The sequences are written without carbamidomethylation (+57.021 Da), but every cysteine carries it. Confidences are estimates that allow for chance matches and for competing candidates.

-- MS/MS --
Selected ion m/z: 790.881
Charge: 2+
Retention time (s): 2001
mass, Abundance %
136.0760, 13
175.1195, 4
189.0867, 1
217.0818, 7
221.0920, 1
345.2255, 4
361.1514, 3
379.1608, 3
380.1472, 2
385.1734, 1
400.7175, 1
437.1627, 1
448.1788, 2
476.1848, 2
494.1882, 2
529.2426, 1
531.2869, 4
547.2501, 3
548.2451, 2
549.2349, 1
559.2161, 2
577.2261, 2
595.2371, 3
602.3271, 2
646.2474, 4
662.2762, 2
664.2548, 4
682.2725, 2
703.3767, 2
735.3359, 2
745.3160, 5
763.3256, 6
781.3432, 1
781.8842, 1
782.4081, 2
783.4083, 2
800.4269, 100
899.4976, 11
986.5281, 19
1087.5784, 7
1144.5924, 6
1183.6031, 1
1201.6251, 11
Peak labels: y8 = 800.4269; y10 = 986.5281; imm. Y = 136.0760; y13 = 1201.6251; y9 = 899.4976; b2 = 217.0818; y11 = 1087.5784; y12 = 1144.5924; b8-H2O = 763.3256; y1 = 175.1195; y5 = 531.2869; y3 = 345.2255; b7-H2O = 664.2548; b6 = 595.2371; int. YGGT = 379.1608; b5 = 494.1882; y8-NH3 = 783.4083; y6 = 602.3271; y8-H2O = 782.4081; b3 = 380.1472; b6-H2O = 577.2261; b7 = 682.2725; y7 = 703.3767; b5-H2O = 476.1848; b4 = 437.1627; a2 = 189.0867; b8 = 781.3432; int. YG = 221.0920; y8²⁺ = 400.7175; precursor-H2O²⁺ = 781.8842; y13-H2O = 1183.6031
Candidate sequences:
  TDYGGTSVPTAGEAVR - near certain
Mods: none | Calculated monoisotopic mass: 1579.7478 Da | Intensity explained: 89% | Backbone bonds with an ion: 12 of 15 | Source protein: Tigger transposable element-derived protein 5 (TIGD5, Q53EQ6) | Location: 578-593 | Measured neutral mass: 1579.747 Da | Order not shown by the fragments: T1-D2, G12-E13, A14-V15

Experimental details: Organism(s): Homo sapiens. Which fragmentation method? HCD.